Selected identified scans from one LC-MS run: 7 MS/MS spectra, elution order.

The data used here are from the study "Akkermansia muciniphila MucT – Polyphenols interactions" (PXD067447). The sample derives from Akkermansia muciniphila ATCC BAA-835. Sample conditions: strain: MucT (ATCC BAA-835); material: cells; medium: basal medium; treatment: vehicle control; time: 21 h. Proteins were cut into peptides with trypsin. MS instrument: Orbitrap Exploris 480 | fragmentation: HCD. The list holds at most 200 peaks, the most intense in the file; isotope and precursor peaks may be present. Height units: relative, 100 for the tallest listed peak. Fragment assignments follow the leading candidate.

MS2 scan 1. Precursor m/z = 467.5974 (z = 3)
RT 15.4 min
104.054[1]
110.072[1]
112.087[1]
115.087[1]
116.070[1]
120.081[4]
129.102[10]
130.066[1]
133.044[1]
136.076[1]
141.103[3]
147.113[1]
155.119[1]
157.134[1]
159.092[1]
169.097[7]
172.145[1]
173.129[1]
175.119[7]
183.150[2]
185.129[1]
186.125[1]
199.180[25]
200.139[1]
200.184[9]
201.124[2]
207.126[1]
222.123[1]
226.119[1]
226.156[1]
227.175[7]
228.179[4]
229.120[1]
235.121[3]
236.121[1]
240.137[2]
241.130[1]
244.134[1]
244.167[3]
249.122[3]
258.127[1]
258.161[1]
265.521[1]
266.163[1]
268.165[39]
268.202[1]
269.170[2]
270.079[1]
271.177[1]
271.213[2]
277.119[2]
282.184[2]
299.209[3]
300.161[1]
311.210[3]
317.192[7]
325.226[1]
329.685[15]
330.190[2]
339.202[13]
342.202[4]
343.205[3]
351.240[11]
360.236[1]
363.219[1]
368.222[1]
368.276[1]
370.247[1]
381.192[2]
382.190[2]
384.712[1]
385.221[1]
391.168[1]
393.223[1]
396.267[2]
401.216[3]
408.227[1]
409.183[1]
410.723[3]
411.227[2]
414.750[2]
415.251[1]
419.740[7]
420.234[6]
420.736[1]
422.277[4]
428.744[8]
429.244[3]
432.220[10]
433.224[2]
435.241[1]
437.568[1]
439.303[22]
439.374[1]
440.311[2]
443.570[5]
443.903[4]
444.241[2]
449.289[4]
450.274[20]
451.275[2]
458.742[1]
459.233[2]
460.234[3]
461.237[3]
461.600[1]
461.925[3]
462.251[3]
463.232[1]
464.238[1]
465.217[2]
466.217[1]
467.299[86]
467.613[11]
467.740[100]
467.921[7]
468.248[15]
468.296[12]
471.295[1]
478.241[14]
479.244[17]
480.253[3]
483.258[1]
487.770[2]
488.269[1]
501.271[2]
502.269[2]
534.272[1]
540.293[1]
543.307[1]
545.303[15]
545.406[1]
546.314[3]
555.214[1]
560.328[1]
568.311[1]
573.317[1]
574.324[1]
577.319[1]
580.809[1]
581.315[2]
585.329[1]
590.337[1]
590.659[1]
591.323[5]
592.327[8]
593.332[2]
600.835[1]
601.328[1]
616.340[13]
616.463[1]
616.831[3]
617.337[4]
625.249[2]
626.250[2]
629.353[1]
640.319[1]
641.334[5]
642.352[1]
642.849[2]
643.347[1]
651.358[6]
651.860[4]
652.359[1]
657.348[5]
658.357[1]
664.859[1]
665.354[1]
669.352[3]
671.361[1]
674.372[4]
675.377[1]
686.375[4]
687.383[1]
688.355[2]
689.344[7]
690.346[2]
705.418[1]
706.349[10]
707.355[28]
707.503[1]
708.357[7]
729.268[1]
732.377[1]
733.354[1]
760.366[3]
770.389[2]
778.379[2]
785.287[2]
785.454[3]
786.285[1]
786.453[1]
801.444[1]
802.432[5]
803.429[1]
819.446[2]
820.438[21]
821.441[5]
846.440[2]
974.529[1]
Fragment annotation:
545.30  y5+
616.34  y6+
432.22  y4+
592.33  y10-NH3++
428.74  b7++
317.19  y3+
175.12  y1+
419.74  b7-H2O++
651.36  y11++
420.23  b7-NH3++
657.35  b5+
651.86  y11++ isotope
785.45  b6+
429.24  b7++ isotope
461.93  precursor-NH3+++
201.12  b2+
433.22  y4+ isotope
642.85  y11-NH3++
658.36  b5+ isotope
384.71  b6-NH3++
642.35  y11-H2O++
420.74  b7-NH3++ isotope
173.13  a2+
600.84  y10++
786.45  b6+ isotope
159.09  W immonium
629.35  a5+
640.32  b5-NH3+
543.31  b4+
461.60  precursor-H2O+++
643.35  y11-NH3++ isotope
652.36  y11++ 2nd isotope
300.16  y6-NH3++
112.09  R-NH3 immonium
393.22  b6++
Proposed peptides:
#1 VTRWNKALDAAR	99%
Error: +1.4 ppm; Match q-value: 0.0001

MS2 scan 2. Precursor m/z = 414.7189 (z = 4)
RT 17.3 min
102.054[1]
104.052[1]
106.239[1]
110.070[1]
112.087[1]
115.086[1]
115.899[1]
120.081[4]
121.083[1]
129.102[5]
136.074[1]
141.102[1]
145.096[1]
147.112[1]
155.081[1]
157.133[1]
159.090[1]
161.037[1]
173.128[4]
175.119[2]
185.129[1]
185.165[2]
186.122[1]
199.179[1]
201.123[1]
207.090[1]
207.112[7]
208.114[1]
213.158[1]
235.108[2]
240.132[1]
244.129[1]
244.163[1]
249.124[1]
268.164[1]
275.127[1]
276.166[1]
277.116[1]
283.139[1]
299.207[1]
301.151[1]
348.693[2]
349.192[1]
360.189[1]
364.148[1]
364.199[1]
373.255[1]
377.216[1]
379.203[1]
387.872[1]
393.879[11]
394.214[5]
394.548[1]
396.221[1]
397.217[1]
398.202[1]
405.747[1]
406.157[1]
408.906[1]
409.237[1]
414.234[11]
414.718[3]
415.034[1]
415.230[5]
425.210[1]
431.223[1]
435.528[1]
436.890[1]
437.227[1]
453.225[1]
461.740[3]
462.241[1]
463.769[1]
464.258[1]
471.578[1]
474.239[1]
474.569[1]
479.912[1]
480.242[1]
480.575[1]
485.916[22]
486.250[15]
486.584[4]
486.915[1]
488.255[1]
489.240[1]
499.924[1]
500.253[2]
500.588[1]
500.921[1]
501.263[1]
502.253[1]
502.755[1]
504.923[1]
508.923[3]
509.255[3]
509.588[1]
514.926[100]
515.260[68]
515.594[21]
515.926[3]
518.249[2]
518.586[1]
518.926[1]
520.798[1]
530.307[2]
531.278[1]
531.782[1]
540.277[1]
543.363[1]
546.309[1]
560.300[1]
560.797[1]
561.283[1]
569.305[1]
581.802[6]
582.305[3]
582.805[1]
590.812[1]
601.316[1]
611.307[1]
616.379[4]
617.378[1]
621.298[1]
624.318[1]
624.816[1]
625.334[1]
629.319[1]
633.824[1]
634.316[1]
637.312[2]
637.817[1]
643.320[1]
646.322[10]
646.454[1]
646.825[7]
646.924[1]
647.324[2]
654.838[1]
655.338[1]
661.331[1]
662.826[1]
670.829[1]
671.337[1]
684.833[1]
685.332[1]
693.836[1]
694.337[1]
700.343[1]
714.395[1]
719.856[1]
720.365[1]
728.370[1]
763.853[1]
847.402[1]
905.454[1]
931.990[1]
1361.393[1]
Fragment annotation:
514.93  y12+++
515.26  y12+++ isotope
485.92  y11+++
515.59  y12+++ 2nd isotope
486.25  y11+++ isotope
393.88  y9+++
646.32  y10-NH3++
646.83  y10-NH3++ isotope
207.11  internal-SF-CO
581.80  y9-NH3++
394.21  y9+++ isotope
120.08  F immonium
486.58  y11+++ 2nd isotope
173.13  a2+
582.31  y9-NH3++ isotope
461.74  y7++
515.93  y12+++ 3rd isotope
414.72  precursor++++
175.12  y1+
348.69  y5++
647.32  y10-NH3++ 2nd isotope
235.11  internal-SF
437.23  y10+++ isotope
201.12  b2+
436.89  y10+++
654.84  y10++
462.24  y7++ isotope
394.55  y9+++ 2nd isotope
540.28  y4+
655.34  y10++ isotope
719.86  y11-NH3++
531.28  y8-NH3++
249.12  internal-FE-CO
102.05  E immonium
136.07  Y immonium
208.11  internal-SF-CO isotope
349.19  y5++ isotope
112.09  R-NH3 immonium
582.81  y9-NH3++ 2nd isotope
277.12  internal-FE
905.45  y7-NH3+
276.17  y2+
531.78  y8-NH3++ isotope
377.22  y3+
364.15  internal-SFE
728.37  y11++
453.23  y7-NH3++
121.08  F immonium isotope
486.92  y11+++ 3rd isotope
360.19  y3-NH3+
Proposed peptides:
#1 ISFETRPERYTTR	99%
Error: +2.3 ppm; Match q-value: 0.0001

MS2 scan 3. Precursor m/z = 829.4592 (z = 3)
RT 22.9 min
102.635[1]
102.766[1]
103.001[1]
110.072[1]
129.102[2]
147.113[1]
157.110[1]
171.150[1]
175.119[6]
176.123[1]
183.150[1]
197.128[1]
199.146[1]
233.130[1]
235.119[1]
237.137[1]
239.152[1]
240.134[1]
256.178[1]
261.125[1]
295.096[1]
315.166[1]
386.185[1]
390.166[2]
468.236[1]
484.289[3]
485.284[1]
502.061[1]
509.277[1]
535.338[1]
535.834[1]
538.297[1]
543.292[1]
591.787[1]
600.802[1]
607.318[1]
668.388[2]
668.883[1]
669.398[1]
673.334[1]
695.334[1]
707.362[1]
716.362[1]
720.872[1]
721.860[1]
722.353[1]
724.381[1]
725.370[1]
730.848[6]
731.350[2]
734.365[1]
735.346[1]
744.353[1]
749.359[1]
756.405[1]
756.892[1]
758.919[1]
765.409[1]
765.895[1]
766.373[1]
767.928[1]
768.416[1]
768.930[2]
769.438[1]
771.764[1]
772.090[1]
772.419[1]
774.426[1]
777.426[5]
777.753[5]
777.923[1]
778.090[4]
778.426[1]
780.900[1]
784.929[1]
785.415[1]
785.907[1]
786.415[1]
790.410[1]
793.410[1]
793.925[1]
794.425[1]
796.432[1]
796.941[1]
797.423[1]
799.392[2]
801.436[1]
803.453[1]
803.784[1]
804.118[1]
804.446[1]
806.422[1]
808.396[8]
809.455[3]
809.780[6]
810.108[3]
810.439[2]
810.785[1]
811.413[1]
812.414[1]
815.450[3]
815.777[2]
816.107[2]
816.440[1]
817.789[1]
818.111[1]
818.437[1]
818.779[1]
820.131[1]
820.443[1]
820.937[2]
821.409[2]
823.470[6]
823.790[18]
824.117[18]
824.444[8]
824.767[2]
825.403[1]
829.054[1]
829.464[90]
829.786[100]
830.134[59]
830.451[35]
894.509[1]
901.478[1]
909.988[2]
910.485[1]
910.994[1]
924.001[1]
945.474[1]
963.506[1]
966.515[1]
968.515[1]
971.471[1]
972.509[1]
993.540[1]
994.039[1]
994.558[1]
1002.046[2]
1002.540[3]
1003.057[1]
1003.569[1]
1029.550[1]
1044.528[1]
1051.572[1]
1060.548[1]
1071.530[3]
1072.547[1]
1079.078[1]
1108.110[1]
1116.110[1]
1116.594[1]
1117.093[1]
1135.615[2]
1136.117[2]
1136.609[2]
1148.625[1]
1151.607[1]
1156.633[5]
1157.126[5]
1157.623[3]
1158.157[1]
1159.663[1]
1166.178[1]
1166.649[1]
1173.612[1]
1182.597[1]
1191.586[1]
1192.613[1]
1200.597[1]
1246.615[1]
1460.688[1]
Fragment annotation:
829.46  precursor+++
823.79  precursor-NH3+++
175.12  y1+
823.47  precursor-H2O+++
1157.13  b20++ isotope
1156.63  b20++
1157.62  b20++ 2nd isotope
1002.54  y17++ isotope
484.29  b4+
1002.05  y17++
668.39  y10++
821.41  b15-NH3++
820.94  b15-H2O++
909.99  y15++
910.49  y15++ isotope
239.15  b2-NH3+
1151.61  b11+
796.94  y13++
1116.11  y19++
110.07  H immonium
994.04  y17-NH3++ isotope
894.51  b8+
768.42  y12++
535.34  y8++
993.54  y17-NH3++
256.18  b2+
966.52  y16++
910.99  y15++ 2nd isotope
901.48  y15-NH3++
157.11  y1-H2O+
538.30  b5-NH3+
972.51  b17++
963.51  b17-H2O++
176.12  y1+ isotope
Proposed peptides:
#1 VRIDAIPEGAEHEQIREIVRR	90%
Error: +1.8 ppm; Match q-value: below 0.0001

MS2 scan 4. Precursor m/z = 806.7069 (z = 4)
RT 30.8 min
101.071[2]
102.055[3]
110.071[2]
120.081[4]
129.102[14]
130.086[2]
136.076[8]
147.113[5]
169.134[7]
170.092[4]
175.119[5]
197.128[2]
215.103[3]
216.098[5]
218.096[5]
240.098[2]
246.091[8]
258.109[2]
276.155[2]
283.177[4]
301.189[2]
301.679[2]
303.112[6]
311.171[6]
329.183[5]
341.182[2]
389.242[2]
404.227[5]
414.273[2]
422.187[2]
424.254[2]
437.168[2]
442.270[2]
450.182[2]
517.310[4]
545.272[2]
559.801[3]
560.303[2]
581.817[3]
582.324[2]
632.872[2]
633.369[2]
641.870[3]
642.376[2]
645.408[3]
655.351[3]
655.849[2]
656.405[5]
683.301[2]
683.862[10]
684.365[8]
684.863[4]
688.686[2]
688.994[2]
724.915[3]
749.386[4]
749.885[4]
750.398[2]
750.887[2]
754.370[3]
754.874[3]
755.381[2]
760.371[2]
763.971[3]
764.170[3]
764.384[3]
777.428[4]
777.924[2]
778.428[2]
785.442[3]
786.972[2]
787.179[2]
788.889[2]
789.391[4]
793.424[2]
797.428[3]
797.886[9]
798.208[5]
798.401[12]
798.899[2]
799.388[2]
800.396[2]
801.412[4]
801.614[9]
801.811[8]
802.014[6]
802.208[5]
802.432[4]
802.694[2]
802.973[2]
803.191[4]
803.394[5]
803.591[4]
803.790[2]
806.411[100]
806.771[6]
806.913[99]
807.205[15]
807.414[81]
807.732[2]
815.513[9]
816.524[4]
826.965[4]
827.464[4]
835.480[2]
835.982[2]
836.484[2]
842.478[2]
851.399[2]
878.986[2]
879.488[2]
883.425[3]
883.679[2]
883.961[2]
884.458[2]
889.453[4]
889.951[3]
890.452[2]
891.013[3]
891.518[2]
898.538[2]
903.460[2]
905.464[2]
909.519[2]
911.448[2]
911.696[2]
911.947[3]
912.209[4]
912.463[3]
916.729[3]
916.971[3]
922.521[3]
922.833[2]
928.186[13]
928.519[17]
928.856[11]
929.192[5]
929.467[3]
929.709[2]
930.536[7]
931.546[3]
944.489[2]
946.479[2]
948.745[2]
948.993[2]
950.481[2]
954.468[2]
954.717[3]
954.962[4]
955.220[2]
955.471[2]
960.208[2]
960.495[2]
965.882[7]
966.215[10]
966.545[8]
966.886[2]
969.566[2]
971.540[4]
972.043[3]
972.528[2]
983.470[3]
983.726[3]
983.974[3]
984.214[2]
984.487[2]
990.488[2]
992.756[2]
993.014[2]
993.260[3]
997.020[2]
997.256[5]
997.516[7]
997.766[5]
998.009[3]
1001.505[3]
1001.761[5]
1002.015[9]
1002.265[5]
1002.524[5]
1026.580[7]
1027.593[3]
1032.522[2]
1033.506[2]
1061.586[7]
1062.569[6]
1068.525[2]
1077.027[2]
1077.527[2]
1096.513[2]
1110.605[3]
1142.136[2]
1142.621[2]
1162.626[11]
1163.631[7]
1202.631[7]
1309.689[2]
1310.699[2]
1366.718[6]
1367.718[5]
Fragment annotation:
928.52  y27+++ isotope
129.10  y1-H2O+
928.19  y27+++
928.86  y27+++ 2nd isotope
966.22  y28+++ isotope
966.55  y28+++ 2nd isotope
965.88  y28+++
1026.58  y10+
311.17  b4-H2O+
329.18  b4+
656.41  y6+
147.11  y1+
802.21  precursor-H2O++++
929.19  y27+++ 3rd isotope
216.10  b3+
971.54  b20++
827.46  y16++ isotope
826.97  y16++
120.08  F immonium
777.43  y15++
785.44  y7+
641.87  y12++
891.01  y17++
102.06  E immonium
972.04  b20++ isotope
389.24  y3+
301.19  a4+
414.27  a5+
442.27  b5+
966.89  y28+++ 3rd isotope
633.37  y12-H2O++ isotope
778.43  y15++ 2nd isotope
642.38  y12++ isotope
891.52  y17++ isotope
1142.14  y22++
632.87  y12-H2O++
842.48  y24+++
101.07  Q immonium
836.48  b17++ isotope
969.57  y9+
130.09  y1-NH3+
835.98  b17++
424.25  b5-H2O+
777.92  y15++ isotope
276.16  y2+
Proposed peptides:
#1 GGTILGTVNKGNFAIKVGVDQKGAIEPAVLEK	90%
Error: +0.3 ppm; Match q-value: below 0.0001
Likely co-fragmented peptide: NMGFTMDGLKITQR [z=2] - y1+ 175.12, b2+ 246.09, b3+ 303.11, y3+ 404.23, b4+ 450.18, y4+ 517.31, y5+ 645.41, y7+ 815.51, y8+ 930.54, y10+ 1162.63, y11+ 1309.69, y12+ 1366.72

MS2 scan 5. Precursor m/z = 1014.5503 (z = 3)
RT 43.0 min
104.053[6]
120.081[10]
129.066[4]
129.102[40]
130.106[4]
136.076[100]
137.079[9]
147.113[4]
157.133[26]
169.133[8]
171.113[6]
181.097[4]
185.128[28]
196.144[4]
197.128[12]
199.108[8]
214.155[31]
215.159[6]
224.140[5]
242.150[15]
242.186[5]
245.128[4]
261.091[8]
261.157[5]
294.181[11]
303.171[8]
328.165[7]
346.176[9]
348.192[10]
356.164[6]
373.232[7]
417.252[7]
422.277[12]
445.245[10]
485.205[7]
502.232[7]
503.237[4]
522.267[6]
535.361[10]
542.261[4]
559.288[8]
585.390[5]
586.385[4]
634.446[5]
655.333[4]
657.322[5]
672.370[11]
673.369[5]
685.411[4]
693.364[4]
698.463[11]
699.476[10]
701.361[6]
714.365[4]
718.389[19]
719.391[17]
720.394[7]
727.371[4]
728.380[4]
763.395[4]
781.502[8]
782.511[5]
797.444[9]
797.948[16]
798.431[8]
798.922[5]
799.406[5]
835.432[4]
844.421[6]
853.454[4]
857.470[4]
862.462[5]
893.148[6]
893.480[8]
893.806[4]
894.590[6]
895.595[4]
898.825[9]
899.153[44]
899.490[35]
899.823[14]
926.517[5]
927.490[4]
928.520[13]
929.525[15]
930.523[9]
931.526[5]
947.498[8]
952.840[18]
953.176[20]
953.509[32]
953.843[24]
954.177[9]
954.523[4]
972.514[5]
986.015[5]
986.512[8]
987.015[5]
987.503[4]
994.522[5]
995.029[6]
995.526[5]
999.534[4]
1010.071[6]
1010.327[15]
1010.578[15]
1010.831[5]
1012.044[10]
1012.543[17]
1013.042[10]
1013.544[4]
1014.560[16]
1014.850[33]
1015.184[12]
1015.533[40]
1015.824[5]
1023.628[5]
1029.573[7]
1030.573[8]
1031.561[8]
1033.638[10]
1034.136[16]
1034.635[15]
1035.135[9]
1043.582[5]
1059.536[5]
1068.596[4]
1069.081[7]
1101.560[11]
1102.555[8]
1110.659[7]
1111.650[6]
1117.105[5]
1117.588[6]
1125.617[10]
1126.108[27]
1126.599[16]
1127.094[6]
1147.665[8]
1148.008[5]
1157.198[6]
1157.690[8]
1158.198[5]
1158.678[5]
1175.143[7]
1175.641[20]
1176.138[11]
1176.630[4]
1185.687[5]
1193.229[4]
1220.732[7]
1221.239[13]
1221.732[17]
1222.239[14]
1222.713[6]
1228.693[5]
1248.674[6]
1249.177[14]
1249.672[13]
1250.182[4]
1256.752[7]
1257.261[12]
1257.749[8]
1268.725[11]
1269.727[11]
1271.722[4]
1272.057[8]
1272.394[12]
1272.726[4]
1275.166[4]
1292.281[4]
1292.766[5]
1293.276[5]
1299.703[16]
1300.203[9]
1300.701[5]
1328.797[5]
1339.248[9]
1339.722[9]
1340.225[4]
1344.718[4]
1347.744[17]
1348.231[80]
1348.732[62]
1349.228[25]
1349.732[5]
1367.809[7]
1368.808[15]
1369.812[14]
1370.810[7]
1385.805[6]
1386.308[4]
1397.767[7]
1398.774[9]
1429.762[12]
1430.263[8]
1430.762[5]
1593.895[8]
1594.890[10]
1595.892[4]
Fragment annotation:
136.08  Y immonium
129.10  y1-H2O+
953.51  y25+++ isotope
185.13  b2+
157.13  a2+
953.84  y25+++ 2nd isotope
953.18  y25+++
1012.54  y18++ isotope
797.95  y14++ isotope
1249.18  y22++ isotope
1249.67  y22++ 2nd isotope
422.28  y3+
1269.73  y11+ isotope
294.18  y2+
1268.73  y11+
672.37  internal-PTFVNI
1012.04  y18++
1594.89  y14+ isotope
535.36  y4+
1125.62  y20++
1013.04  y18++ 2nd isotope
348.19  b3+
445.25  b4+
120.08  F immonium
954.18  y25+++ 3rd isotope
898.83  y24+++
137.08  Y immonium isotope
346.18  internal-PTF
1398.77  y12+ isotope
797.44  y14++
1593.90  y14+
559.29  internal-PTFVN
781.50  y6+
328.17  internal-PTF-H2O
1110.66  y9+
1175.14  y21++
1397.77  y12+
417.25  a4+
894.59  y7+
1248.67  y22++
673.37  internal-PTFVNI isotope
1023.63  y8+
782.51  y6+ isotope
1595.89  y14+ 2nd isotope
895.60  y7+ isotope
147.11  y1+
693.36  b6+
130.11  y1-H2O+ isotope
1013.54  y18++ 3rd isotope
853.45  y15-NH3++
1250.18  y22++ 3rd isotope
Proposed peptides:
#1 ALYPTFVNIGDKEPVEGTSELFVLKFK	99%
Error: +4.3 ppm; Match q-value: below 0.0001

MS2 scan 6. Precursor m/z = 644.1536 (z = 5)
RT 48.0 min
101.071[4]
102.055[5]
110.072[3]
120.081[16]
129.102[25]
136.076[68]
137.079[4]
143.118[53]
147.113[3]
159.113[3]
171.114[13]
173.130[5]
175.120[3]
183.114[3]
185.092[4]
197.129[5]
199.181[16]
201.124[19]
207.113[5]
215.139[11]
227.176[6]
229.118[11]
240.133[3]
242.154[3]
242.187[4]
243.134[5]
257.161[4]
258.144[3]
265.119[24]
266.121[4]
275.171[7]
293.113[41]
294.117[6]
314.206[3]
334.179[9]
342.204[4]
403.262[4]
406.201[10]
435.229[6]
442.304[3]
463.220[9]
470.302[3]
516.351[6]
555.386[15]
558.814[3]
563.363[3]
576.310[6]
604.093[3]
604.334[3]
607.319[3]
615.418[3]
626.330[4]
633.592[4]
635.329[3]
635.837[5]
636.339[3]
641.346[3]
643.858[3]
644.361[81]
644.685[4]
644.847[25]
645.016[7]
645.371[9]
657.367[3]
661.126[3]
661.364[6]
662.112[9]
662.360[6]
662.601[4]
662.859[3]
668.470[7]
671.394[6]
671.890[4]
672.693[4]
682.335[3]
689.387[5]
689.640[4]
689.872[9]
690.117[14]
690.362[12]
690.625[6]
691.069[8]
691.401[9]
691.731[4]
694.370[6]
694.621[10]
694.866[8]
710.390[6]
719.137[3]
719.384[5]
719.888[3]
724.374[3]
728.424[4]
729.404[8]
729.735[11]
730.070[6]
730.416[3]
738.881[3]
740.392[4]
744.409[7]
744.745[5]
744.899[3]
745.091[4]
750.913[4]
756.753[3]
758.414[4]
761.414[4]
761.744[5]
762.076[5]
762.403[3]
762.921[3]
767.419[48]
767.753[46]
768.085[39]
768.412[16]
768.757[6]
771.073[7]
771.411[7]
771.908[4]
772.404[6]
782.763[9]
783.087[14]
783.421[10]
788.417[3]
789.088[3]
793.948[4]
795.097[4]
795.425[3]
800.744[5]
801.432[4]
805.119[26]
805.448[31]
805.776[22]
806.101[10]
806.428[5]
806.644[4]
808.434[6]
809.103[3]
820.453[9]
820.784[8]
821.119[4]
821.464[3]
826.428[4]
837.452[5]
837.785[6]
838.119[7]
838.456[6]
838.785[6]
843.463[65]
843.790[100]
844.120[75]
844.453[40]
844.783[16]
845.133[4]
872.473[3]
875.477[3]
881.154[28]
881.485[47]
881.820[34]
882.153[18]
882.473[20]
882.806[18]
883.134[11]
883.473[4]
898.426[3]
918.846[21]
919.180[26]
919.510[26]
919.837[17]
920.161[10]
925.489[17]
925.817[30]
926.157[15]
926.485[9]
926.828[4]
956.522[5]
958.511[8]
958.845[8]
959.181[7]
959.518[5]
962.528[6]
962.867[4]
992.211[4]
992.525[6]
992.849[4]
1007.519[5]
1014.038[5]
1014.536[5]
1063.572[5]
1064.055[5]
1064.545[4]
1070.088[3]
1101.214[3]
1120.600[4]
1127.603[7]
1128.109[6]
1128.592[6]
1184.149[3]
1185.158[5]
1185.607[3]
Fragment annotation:
136.08  Y immonium
843.46  y22+++
143.12  a2+
767.42  y20+++
881.49  y23+++ isotope
767.75  y20+++ isotope
768.09  y20+++ 2nd isotope
881.82  y23+++ 2nd isotope
805.45  y21+++ isotope
881.15  y23+++
919.51  y24+++ 2nd isotope
919.18  y24+++ isotope
805.12  y21+++
129.10  y1-H2O+
805.78  y21+++ 2nd isotope
918.85  y24+++
882.15  y23+++ 3rd isotope
919.84  y24+++ 3rd isotope
768.41  y20+++ 3rd isotope
171.11  b2+
729.74  y19+++ isotope
406.20  internal-IYE
334.18  b3+
463.22  b4+
691.40  y18+++ isotope
691.07  y18+++
729.40  y19+++
275.17  y2+
516.35  y4+
730.07  y19+++ 2nd isotope
671.39  y12++
576.31  b5+
102.06  E immonium
689.39  b6+
137.08  Y immonium isotope
101.07  Q immonium
671.89  y12++ isotope
691.73  y18+++ 2nd isotope
403.26  y3+
342.20  internal-LLD
257.16  y2-H2O+
258.14  y2-NH3+
147.11  y1+
563.36  y10++
615.42  y5+
Proposed peptides:
#1 GIYELLDINDTLRDMITDRAPSVVLKQK	90%
Error: +2.9 ppm; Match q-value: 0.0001

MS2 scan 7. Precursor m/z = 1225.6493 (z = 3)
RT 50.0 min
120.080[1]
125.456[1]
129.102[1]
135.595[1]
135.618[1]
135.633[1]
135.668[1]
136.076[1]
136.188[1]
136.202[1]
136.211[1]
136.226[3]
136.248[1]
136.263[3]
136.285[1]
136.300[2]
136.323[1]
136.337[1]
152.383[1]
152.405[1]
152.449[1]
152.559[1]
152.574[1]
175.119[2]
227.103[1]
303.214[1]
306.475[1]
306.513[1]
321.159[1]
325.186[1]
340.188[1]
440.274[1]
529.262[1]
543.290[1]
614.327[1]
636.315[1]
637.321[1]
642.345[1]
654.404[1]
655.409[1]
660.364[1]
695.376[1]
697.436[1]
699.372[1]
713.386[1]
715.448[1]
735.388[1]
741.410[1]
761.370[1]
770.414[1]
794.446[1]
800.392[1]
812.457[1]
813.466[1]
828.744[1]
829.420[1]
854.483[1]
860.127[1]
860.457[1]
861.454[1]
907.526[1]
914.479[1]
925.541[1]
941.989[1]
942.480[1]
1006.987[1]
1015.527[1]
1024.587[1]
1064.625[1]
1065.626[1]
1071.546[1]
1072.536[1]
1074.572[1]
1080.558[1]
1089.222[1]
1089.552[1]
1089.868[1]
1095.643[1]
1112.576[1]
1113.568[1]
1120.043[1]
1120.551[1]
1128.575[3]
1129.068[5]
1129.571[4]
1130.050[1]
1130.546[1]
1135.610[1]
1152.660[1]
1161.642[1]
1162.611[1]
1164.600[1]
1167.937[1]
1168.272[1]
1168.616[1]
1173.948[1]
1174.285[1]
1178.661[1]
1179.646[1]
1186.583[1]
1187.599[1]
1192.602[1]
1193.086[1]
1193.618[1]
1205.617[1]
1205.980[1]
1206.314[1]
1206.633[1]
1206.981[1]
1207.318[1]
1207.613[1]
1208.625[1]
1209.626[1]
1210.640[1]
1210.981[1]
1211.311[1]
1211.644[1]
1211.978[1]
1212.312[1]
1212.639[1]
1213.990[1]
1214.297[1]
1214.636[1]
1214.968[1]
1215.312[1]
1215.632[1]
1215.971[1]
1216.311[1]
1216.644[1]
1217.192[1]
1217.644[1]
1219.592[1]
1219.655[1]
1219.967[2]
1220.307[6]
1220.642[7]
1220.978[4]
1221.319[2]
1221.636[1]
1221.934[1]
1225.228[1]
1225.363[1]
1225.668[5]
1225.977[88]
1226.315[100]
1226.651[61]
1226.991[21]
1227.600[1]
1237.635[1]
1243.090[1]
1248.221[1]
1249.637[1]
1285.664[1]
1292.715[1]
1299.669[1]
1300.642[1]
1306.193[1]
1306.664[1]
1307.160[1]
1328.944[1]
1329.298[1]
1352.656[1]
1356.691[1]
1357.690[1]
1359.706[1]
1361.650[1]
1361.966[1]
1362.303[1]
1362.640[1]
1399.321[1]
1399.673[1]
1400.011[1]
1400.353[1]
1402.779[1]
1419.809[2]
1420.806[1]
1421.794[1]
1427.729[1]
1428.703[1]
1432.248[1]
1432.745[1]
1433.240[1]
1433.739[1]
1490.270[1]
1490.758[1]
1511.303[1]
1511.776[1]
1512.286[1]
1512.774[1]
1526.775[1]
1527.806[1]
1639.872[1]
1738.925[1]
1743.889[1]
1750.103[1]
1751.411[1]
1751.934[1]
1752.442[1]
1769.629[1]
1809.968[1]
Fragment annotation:
1220.64  precursor-NH3+++ 2nd isotope
1220.31  precursor-NH3+++ isotope
1129.07  b20++ isotope
1220.98  precursor-NH3+++ 3rd isotope
1129.57  b20++ 2nd isotope
1128.58  b20++
1219.97  precursor-NH3+++
175.12  y1+
1419.81  y12+
812.46  b8+
1420.81  y12+ isotope
813.47  b8+ isotope
654.40  y5+
1120.04  b20-NH3++
1064.63  y9+
794.45  b8-H2O+
1402.78  y12-NH3+
1192.60  b21++
1178.66  y10+
1432.25  y24++
854.48  y7+
697.44  b7+
655.41  y5+ isotope
660.36  b12++
1065.63  y9+ isotope
1219.66  precursor-H2O+++
695.38  b13-NH3++
1161.64  y10-NH3+
440.27  y3+
325.19  b4-H2O+
120.08  F immonium
303.21  y2+
1120.55  b20-NH3++ isotope
Proposed peptides:
#1 ALSAVVRDFFGRSQLSQFMDQINPLAELTHKR	90%
Error: +3.0 ppm; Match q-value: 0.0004